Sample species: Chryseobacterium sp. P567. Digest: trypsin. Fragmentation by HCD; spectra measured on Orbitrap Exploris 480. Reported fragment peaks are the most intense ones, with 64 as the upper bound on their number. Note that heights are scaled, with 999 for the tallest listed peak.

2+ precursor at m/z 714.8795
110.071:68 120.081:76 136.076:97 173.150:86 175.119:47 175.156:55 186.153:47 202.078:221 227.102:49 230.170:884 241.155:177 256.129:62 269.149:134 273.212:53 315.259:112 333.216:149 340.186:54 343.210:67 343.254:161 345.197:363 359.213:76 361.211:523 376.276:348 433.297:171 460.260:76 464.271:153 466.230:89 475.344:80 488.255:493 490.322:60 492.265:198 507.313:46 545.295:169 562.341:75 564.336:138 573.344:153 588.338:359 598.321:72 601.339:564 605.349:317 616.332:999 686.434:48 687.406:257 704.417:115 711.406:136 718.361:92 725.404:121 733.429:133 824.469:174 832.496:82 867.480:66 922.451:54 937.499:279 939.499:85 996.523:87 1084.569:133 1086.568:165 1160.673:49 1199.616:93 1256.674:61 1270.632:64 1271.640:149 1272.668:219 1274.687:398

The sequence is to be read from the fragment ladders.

Taking the precursor at m/z 714.8795 with its charge of 2+, we get a neutral mass of 1427.744 Da.

y series, C-terminal end first, starting from the mass of water plus a proton (19.018):
y1 376.276: +357.258 = K(+229.16)
y2 507.313: +131.037 = M
y3 564.336: +57.023 = G
y4 711.406: +147.070 = F
y6 937.499: +226.093 = a gap (could be E + P, in either order)
y7 1084.569: +147.070 = F
Last y ion to MH+: 344.18 = D with the terminal +229.16

From the N-terminus, the b series, with one proton (1.007) as its origin:
b1 345.197: +344.190 = D with the terminal +229.16
b2 492.265: +147.068 = F
b4 718.361: +226.096 = a gap (could be E + P, in either order)
b6 922.451: +204.090 = a gap (could be F + G, in either order)
Gap between the last b ion and the whole peptide (MH+, less water): 488.29 = a gap (could be K(+229.16) + M, in either order)

The steps fix [+229.1629]-DF(226.096 Da)FGMK[+229.1629], where a mass stands for residues that they leave open.

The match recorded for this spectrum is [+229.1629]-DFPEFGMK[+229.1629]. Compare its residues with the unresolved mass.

The gap of 226.096 is PE, calculated 226.095.
The whole peptide comes to 1427.752 Da, against 1427.744 measured.

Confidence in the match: strong, 90%
Fragment assignments:
ion	m/z
F immonium	120.081
cleaved tag	230.170
b1	345.197
y1	376.276
a2	464.271
b2	492.265
y2	507.313
y3	564.336
y4	711.406
b4	718.361
b6	922.451
y6	937.499
y7	1084.569